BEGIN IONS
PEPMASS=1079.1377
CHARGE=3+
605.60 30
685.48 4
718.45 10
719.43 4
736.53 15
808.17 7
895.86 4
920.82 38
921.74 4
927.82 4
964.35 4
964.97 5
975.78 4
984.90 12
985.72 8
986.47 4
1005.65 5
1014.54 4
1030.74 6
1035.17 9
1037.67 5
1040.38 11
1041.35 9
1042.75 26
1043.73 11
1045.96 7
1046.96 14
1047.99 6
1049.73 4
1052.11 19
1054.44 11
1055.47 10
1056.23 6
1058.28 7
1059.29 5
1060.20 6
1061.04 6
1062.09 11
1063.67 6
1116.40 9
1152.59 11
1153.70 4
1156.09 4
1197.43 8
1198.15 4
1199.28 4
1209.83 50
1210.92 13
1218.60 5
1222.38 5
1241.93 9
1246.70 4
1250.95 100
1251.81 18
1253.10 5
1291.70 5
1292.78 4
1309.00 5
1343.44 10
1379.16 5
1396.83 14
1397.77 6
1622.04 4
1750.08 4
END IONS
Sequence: MYQGAGGAPGDM[Oxidation]PM[Oxidation]PGAGAGGYPGAGGGGAGAGAGAGPK
Confidence: 90%
Modified residues: oxidation on M12 and oxidation on M14 | Elemental formula: C134H203N41O47S3 | Monoisotopic mass: 3234.3917 Da | Bond coverage: 11 of 38 | Species: Selaginella moellendorffii | Residues whose order the peaks leave open: M1-A5, G6-A8, P9-D11, P13-M14, P15-A17, G18-A19, G20-Y22, P23-A25, G27-A30, G31-K39
Peak identities:
605.60,y17++
685.48,y9
718.45,b8-H2O
736.53,b8
808.17,y22++
920.82,y25++
927.82,y13
984.90,y14
985.72,y14 M+1
1005.65,b11
1037.67,y15-H2O
1042.75,y27++
1116.40,y28++
1152.59,b12
1153.70,b12 M+1
1209.83,y17
1210.92,y17 M+1
1241.93,y31-H2O++
1250.95,y31++
1343.44,y34++
1396.83,b14
1397.77,b14 M+1
1622.04,b17
1750.08,b19

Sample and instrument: The sample was taken from Selaginella moellendorffii. The sample: run type: fraction series; material: green tissue; extract: native protein extract, size exclusion chromatography; fraction: SEC fraction 05. Protein cleavage by trypsin. The experiment used Orbitrap Fusion Lumos as its mass spectrometer. Low-resolution MS/MS; allow 0.5 m/z on fragment masses.